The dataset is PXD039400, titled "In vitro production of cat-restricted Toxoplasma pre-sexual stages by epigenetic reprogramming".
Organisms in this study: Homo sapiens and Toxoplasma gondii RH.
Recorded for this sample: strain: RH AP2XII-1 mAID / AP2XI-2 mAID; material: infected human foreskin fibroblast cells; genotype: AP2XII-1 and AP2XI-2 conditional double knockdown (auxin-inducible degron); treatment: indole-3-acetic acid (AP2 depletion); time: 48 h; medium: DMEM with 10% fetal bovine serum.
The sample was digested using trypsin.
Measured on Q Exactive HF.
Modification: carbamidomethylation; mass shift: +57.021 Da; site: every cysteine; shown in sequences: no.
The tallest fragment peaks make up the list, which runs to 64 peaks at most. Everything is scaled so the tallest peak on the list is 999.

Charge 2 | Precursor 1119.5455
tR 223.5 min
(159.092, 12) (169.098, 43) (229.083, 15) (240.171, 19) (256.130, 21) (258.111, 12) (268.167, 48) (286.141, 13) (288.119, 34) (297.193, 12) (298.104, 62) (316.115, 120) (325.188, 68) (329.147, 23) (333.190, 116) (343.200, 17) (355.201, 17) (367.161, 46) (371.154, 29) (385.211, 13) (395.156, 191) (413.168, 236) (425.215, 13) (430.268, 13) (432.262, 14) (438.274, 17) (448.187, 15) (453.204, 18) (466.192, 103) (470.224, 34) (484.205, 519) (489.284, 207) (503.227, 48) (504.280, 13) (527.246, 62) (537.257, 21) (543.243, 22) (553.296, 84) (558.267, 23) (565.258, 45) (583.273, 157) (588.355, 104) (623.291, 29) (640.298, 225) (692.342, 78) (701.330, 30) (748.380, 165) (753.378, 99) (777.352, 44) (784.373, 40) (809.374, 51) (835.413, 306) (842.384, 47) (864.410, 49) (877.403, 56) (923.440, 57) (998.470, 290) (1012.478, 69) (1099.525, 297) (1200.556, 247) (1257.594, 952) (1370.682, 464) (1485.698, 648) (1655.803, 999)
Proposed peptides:
1. (ac)-ADSPAVGIDLGTTYSCVGVWK 99%
PTMs: acetylation on the N-terminus
Chemical formula: C99H152N24O33S
Mass error: +4.0 ppm
Bonds covered: 18 of 20
Source protein: Heat shock protein 70, putative (BN1205_021100, A0A0F7V4M1)
Observed mass: 2237.076 Da
Residues the ladder does not order: A1-D2, W20-K21
Matched peaks:
159.092,imm(W)
169.098,internal PA
229.083,b2
256.130,internal SPA
268.167,internal PAV
286.141,internal GID
288.119,a3
298.104,b3-H2O
316.115,b3
325.188,internal PAVG
333.190,y2
355.201,internal SPAV
371.154,internal DSPA
385.211,internal VGID
395.156,b4-H2O
413.168,b4
432.262,y3
438.274,internal PAVGI
466.192,b5-H2O
484.205,b5
489.284,y4
553.296,internal PAVGID
565.258,b6-H2O
583.273,b6
588.355,y5
640.298,b7
748.380,y6
753.378,b8
835.413,y7
998.470,y8
1099.525,y9
1200.556,y10
1257.594,y11
1370.682,y12
1485.698,y13
1655.803,y15